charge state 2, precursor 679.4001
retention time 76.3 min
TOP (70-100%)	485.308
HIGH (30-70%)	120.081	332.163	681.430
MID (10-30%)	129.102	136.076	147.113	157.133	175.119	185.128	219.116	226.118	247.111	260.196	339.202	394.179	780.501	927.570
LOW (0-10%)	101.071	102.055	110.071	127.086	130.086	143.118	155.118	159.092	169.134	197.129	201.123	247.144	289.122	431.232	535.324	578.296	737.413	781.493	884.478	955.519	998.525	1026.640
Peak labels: y1 (147.113) | y2 (260.196) | y4 (485.308) | y6 (681.430) | y7 (780.501) | y8 (927.570) | y9 (1026.640) | b2 (185.128) | b3 (332.163) | b4 (431.232) | b5 (578.296) | y1-H2O (129.102) | y1-NH3 (130.086) | a2 (157.133) | internal-VP-CO (169.134) | internal-VP (197.129) | internal-M[+15.9949]V-CO (219.116) | internal-PQ (226.118) | internal-M[+15.9949]V (247.111) | internal-VF (247.144) | internal-PQL (339.202) | internal-M[+15.9949]VF (394.179) | internal-PVPQL (535.324) | Imm-Q (101.071) | Imm-F (120.081)
Best hit: AIM[+15.9949]VFVPVPQLK
Conf.: near certain, 99%
PTMs: oxidation on M3
Elemental formula: C65H108N14O15S
Precursor mass error: +1.3 ppm
Intensity explained: 81%
Backbone bonds with an ion: 8 of 11
Species: Dreissena polymorpha
Order not fixed by the main ion series: A1-I2, P7-V8, P9-Q10

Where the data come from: Taxon: Dreissena polymorpha. enzyme=trypsin. The instrument used was Q Exactive HF.